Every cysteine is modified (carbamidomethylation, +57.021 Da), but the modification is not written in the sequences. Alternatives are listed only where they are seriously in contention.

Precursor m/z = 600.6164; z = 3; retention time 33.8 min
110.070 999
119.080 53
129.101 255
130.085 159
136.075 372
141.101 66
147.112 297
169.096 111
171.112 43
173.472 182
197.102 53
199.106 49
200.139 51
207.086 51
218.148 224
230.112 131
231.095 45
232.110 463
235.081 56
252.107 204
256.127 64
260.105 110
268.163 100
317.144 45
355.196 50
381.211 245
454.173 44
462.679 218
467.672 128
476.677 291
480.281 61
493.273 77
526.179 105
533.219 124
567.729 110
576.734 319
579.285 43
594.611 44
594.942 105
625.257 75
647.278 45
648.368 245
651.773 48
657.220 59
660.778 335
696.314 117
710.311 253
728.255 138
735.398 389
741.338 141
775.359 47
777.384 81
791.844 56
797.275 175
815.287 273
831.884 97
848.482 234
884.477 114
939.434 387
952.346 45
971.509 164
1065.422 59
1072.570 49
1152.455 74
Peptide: HNNCMASHLSPAVYAK
Chance of being right: 99%
Chemical formula: C76H118N24O23S2 | Theoretical neutral mass: 1798.8243 Da | Precursor mass error: +1.7 ppm | Intensity explained: 74% | Backbone bonds with an ion: 14 of 15 | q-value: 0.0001 | Neutral mass: 1798.827 Da
Assignments: imm(H) 110.070; y1-H2O 129.101; y1-NH3 130.085; imm(Y) 136.075; internal-PA-CO 141.101; y1 147.112; internal-PA 169.096; internal-AV 171.112; y2-H2O 200.139; y2 218.148; b2-NH3 235.081; b2 252.107; internal-SPA 256.127; internal-PAV 268.163; internal-SPAV 355.196; y3 381.211; b8-H2O^2+ 467.672; b8^2+ 476.677; y4 480.281; y9^2+ 493.273; b4 526.179; b9^2+ 533.219; b10-H2O^2+ 567.729; b10^2+ 576.734; precursor-H2O^3+ 594.611; precursor-NH3^3+ 594.942; b11^2+ 625.257; y6 648.368; b12-H2O^2+ 651.773; b5 657.220; b12^2+ 660.778; b13^2+ 710.311; b6 728.255; y7 735.398; b14^2+ 791.844; b7-H2O 797.275; b7 815.287; y15^2+ 831.884; y8 848.482; b8 952.346; b9 1065.422; y10 1072.570; b10 1152.455

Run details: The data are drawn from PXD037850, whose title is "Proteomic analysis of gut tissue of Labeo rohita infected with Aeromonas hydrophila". Sample species: Labeo rohita. Experimental condition: material: intestine tissue; treatment: vehicle (PBS injection); time: 48 hours post infection. The proteins underwent trypsin digestion. How were the spectra acquired? On Orbitrap Fusion, using HCD.